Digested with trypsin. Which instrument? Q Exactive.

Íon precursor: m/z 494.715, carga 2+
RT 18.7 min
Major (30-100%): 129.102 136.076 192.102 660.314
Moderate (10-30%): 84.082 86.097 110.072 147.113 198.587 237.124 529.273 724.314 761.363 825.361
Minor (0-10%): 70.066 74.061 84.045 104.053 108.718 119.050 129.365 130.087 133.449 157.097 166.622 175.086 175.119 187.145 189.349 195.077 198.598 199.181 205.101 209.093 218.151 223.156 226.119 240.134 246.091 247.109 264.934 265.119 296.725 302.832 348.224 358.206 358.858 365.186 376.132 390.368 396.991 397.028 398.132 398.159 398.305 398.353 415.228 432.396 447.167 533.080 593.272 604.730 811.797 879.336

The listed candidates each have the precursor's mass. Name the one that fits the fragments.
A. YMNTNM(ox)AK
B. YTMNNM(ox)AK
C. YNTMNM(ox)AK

YTMNNM(ox)AK, labeled B.

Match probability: 0.99
Peak identities:
- y1 +K, 147.11
- y2 +A, 218.15
- y3 +M(ox), 365.19
- y5 +NN, 593.27
- y6 +M, 724.31
- y7 +T, 825.36
- b2 +YT, 265.12
- y1-H2O, 129.10
- y1-NH3, 130.09
- y4-CH4SO, 415.23
- y5-CH4SO, 529.27
- y6-CH4SO, 660.31
- y7-CH4SO, 761.36
- b2-H2O, 247.11
- a2, 237.12
- internal-NNM(ox), 376.13
- internal-NNM(ox)A, 447.17
- imm T, 74.06
- imm K-NH3, 84.08
- imm M, 104.05
- imm Y, 136.08